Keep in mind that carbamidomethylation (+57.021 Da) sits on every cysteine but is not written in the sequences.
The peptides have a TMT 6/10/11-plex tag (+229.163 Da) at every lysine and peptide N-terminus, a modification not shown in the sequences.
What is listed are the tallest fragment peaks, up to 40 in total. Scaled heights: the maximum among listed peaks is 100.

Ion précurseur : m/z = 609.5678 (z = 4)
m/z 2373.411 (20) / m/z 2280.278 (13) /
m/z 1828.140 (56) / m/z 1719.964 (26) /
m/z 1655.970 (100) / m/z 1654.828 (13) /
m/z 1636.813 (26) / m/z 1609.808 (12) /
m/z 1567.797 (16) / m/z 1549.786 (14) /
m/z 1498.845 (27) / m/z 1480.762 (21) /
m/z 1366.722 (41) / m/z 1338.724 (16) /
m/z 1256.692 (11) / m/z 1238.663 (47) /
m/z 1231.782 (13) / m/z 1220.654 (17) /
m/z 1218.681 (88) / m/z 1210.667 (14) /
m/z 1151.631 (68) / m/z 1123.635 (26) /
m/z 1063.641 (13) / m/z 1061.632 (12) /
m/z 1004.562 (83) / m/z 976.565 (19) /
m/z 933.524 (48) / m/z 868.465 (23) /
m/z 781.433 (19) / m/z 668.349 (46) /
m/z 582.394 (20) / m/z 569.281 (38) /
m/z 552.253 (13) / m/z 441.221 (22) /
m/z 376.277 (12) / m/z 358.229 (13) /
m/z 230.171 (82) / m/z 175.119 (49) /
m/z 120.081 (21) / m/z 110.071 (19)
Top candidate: ECGKAFSQNSSLVQHER, 99%
Mods: only the fixed ones; Mass error: -0.3 ppm; Explained intensity: 65%; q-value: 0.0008; Precursor neutral mass: 2434.242 Da; Order taken from the database: E1-K4, H15-E16
Assignments:
1004.562 → b5
230.171 → whole tag
1151.631 → b6
175.119 → y1
933.524 → b4
1238.663 → b7
668.349 → y5
1366.722 → b8
569.281 → y4
1636.813 → b11-H2O
1123.635 → a6
868.465 → y7
441.221 → y3
1480.762 → b9
120.081 → immonium F
976.565 → a5
781.433 → y6
110.071 → immonium H
1220.654 → b7-H2O
1567.797 → b10
1338.724 → a8
1549.786 → b10-H2O
1210.667 → a7
552.253 → y4-NH3
1654.828 → b11

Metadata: The sample originates from Homo sapiens. Sample details: strain: iPSC line with NKX2-1 GFP and SFTPC tdTomato reporters; material: iPSC-derived alveolar epithelial type 2 cells; genotype: doxycycline-inducible KRAS G12D in AAVS1; extract: whole proteome; tmt mix: doxycycline vs vehicle. Protease for the digest: trypsin. Acquired on Q Exactive HF-X. Charge deconvolution was applied to those fragments whose charge was readable.